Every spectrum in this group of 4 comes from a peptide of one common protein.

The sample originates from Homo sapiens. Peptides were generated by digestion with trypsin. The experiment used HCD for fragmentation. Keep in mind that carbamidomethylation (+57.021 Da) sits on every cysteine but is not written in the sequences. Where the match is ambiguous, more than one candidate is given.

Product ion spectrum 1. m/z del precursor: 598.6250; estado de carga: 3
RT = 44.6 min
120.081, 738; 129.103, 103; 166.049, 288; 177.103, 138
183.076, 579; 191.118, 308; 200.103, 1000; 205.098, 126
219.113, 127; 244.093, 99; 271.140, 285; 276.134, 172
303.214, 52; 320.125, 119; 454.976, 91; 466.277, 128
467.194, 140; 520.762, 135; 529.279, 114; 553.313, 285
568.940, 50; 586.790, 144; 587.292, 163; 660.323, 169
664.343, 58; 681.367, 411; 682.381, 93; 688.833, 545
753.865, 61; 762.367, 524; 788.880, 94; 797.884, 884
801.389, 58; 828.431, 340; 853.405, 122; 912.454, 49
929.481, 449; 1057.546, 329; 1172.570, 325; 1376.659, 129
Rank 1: AQAFGFDQTFQSYRK
Match confidence: high
Fragment ions: 200.103 [b2] | 797.884 [y13(2+)] | 120.081 [Imm-F] | 183.076 [b2-NH3] | 688.833 [y11(2+)] | 762.367 [y12(2+)] | 929.481 [y7] | 681.367 [y5] | 828.431 [y6] | 1057.546 [y8] | 1172.570 [y9] | 191.118 [internal-AF-CO] | 271.140 [b3] | 553.313 [y4] | 276.134 [internal-FQ] | 660.323 [y10(2+)] | 587.292 [y9(2+) 13C] | 586.790 [y9(2+)] | 467.194 [internal-FGFD] | 177.103 [internal-FG-CO] | 520.762 [y8-NH3(2+)] | 1376.659 [y11] | 466.277 [y3] | 219.113 [internal-AF] | 205.098 [internal-FG] | 853.405 [y14-NH3(2+)] | 320.125 [internal-GFD] | 529.279 [y8(2+)] | 129.103 [y1-H2O] | 244.093 [internal-DQ] | 788.880 [y13-H2O(2+)] | 664.343 [y5-NH3] | 303.214 [y2] | 912.454 [y7-NH3]

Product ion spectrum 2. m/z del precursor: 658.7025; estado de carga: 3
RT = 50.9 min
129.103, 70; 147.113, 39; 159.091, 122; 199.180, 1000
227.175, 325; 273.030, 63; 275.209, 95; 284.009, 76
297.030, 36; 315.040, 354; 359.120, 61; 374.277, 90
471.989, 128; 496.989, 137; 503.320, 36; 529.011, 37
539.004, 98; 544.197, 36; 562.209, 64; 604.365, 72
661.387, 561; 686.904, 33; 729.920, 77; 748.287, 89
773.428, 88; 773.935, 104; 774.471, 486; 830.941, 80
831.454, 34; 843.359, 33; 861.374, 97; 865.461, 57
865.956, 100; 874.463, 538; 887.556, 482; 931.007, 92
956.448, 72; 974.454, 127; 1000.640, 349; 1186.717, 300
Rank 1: LLSDSSGQWIILGTEVKK
Match confidence: high
Fragment ions: 199.180 [a2] | 661.387 [y6] | 874.463 [y16(2+)] | 774.471 [y7] | 887.556 [y8] | 1000.640 [y9] | 227.175 [b2] | 1186.717 [y10] | 974.454 [b9] | 159.091 [Imm-W] | 773.935 [y14(2+) 13C] | 865.956 [y16-NH3(2+)] | 275.209 [y2] | 931.007 [y17(2+)] | 374.277 [y3] | 773.428 [y14(2+)] | 830.941 [y15(2+)] | 729.920 [y13(2+)] | 604.365 [y5] | 956.448 [b9-H2O] | 129.103 [y1-H2O] | 865.461 [y16-H2O(2+)] | 147.113 [y1] | 503.320 [y4]

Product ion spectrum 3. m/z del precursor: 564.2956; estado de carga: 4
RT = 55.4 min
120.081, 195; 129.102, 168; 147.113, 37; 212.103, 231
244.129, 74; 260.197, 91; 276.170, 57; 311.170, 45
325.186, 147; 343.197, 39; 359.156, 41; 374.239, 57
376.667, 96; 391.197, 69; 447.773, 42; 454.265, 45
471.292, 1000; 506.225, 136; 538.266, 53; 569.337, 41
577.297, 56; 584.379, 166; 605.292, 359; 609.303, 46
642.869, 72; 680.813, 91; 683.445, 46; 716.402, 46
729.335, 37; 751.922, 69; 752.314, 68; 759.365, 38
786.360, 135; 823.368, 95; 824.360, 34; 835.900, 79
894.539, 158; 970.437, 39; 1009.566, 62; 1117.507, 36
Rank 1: KDDFVM(ox)AFFKDPNVIPNLK
Match confidence: high
Fragment ions: 471.292 [y4] | 605.292 [b5] | 212.103 [internal-PN] | 120.081 [Imm-F] | 129.102 [y1-H2O] | 584.379 [y5] | 894.539 [y8] | 325.186 [internal-IPN] | 506.225 [b4] | 786.360 [b13(2+)] | 376.667 [b6(2+)] | 823.368 [b7] | 260.197 [y2] | 680.813 [b11(2+)] | 835.900 [b14(2+)] | 244.129 [b2] | 642.869 [y11(2+)] | 391.197 [internal-FKD] | 751.922 [y13(2+)] | 1009.566 [y9] | 374.239 [y3] | 276.170 [internal-FK] | 577.297 [a5] | 538.266 [internal-FFKD] | 716.402 [y12(2+)] | 683.445 [y6] | 311.170 [internal-PNV] | 454.265 [y4-NH3] | 447.773 [y8(2+)] | 359.156 [b3] | 569.337 [y10(2+)] | 970.437 [b8] | 759.365 [b7-CH4SO] | 729.335 [b12(2+)] | 147.113 [y1] | 1117.507 [b9]

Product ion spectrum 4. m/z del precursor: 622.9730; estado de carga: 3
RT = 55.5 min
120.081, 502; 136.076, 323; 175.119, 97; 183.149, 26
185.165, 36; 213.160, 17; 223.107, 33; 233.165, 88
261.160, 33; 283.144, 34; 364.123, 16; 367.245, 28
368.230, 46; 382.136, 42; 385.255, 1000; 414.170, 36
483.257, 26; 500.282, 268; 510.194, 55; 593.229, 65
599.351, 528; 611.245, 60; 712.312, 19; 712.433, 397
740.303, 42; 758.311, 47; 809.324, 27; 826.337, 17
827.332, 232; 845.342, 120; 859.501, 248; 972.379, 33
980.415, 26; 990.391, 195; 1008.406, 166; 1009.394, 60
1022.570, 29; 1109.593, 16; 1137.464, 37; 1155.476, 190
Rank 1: N(deam)HEQTFSYFIVDPIR
Match confidence: high
Fragment ions: 385.255 [y3] | 599.351 [y5] | 120.081 [Imm-F] | 712.433 [y6] | 136.076 [Imm-Y] | 500.282 [y4] | 859.501 [y7] | 827.332 [b7-H2O] | 990.391 [b8-H2O] | 1155.476 [b9] | 1008.406 [b8] | 845.342 [b7] | 175.119 [y1] | 233.165 [internal-FI-CO] | 593.229 [b5-H2O] | 611.245 [b5] | 510.194 [b4] | 758.311 [b6] | 368.230 [y3-NH3] | 740.303 [b6-H2O] | 382.136 [b3] | 1137.464 [b9-H2O] | 185.165 [internal-IV-CO] | 414.170 [b7-H2O(2+)] | 261.160 [internal-FI] | 1022.570 [y8] | 367.245 [y3-H2O] | 483.257 [y4-NH3] | 980.415 [a8] | 213.160 [internal-IV] | 1109.593 [y9] | 364.123 [b3-H2O]

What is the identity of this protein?
Cilia- and flagella-associated protein 300 (CFAP300, Q9BRQ4).

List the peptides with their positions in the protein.
AQAFGFDQTFQSYRK (45-59), KDDFVMAFFKDPNVIPNLK (59-77), LLSDSSGQWIILGTEVKK (78-95), NHEQTFSYFIVDPIR (237-251).

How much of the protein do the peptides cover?
They cover 25% of the protein, 66 of its 267 residues.